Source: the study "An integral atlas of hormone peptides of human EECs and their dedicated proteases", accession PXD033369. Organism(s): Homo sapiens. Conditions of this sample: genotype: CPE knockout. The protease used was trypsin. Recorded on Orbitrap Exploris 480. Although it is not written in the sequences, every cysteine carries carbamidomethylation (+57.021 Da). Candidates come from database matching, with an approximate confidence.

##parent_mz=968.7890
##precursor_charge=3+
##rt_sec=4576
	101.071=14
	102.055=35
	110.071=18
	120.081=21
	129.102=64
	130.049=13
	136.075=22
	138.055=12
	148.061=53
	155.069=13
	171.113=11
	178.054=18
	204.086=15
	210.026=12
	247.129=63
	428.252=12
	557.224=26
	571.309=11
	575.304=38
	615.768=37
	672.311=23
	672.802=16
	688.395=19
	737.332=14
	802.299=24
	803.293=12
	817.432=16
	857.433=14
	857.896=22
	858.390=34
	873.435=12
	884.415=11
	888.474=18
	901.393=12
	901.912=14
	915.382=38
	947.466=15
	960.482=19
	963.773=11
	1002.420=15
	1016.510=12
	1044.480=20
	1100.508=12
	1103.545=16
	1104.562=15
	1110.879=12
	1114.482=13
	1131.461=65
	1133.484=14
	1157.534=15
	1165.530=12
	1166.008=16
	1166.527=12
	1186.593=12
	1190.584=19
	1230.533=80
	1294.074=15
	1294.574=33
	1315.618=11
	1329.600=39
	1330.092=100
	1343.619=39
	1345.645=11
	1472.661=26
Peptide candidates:
1. HSGFEDELSEVLENQSSQAELKEAVE	99%
Molecular formula: C122H190N32O50
Mass error: +4.9 ppm
Cleavages seen: 17 of 25
Organism: Homo sapiens
Precursor neutral mass: 2903.345 Da
Fragment matches: 148.061 -> y1, 247.129 -> y2, 575.304 -> y5, 688.395 -> y6, 817.432 -> y7, 888.474 -> y8, 1016.510 -> y9, 1103.545 -> y10, 1190.584 -> y11, 802.299 -> b7, 915.382 -> b8, 1002.420 -> b9, 1131.461 -> b10, 1230.533 -> b11, 615.768 -> b11²⁺, 1343.619 -> b12, 672.311 -> b12²⁺, 1472.661 -> b13, 857.896 -> b15²⁺, 901.393 -> b16²⁺, 1044.480 -> b19²⁺, 1165.530 -> b21²⁺, 1294.074 -> b23²⁺, 1329.600 -> b24²⁺, 130.049 -> y1-H2O, 557.224 -> b10-H2O²⁺, 1315.618 -> a12, 171.113 -> int(AV), 428.252 -> int(KEAV), 101.071 -> imm. Q, 102.055 -> imm. E, 110.071 -> imm. H, 120.081 -> imm. F, 858.390 -> b15²⁺+i, 1294.574 -> b23²⁺+i, 1330.092 -> b24²⁺+i